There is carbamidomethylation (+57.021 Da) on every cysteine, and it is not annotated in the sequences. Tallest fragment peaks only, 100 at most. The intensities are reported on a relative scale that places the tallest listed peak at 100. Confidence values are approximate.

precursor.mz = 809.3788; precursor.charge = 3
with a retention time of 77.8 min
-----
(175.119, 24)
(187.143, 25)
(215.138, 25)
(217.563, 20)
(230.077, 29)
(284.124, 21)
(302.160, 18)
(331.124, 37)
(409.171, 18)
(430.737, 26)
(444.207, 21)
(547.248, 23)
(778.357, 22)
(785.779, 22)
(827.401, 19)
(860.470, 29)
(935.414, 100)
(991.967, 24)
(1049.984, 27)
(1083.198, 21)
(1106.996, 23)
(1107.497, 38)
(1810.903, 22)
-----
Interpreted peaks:
175.119,y1+
860.470,y7+
430.737,y7++
935.414,y17++
991.967,y18++
215.138,b2+
444.207,b4+
187.143,a2+
230.077,internal DN
331.124,internal TDN
Best candidate: ITDNIGCVMSGMTADSRSQVQR, toss-up

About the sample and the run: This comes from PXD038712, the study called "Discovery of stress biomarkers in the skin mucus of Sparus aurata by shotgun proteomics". Source organism: Sparus aurata. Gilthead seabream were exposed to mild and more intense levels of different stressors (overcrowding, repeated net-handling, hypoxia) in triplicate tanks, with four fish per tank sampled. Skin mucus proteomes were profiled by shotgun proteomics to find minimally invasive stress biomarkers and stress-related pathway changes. Recorded for this sample: material: skin mucus; treatment: hypoxia. Enzyme used for proteolysis: trypsin. Spectra were acquired on Q Exactive.